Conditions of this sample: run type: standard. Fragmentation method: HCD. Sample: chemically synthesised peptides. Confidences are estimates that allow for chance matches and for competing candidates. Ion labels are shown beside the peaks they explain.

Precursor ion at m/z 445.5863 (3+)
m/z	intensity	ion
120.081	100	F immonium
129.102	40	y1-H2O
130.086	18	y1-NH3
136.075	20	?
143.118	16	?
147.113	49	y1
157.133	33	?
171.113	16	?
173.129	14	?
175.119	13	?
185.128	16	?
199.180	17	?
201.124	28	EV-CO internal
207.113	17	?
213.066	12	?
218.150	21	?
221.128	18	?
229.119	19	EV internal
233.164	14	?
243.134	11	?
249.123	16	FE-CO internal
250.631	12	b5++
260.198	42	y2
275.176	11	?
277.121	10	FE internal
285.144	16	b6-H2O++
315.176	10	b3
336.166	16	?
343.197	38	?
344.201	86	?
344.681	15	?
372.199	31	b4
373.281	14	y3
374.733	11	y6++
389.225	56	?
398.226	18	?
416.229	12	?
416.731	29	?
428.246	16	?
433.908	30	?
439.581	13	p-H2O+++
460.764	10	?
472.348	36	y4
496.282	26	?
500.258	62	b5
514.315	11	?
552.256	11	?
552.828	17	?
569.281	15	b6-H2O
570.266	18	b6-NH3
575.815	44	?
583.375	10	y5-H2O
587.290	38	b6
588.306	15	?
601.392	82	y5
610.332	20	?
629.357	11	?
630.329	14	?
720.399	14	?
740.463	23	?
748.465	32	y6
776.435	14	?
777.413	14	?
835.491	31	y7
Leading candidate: RASGQSFEVILK
Probability correct: 99%
Modified residues: none
Formula: C59H99N17O18
Matched intensity: 48%
Precursor neutral mass: 1333.737 Da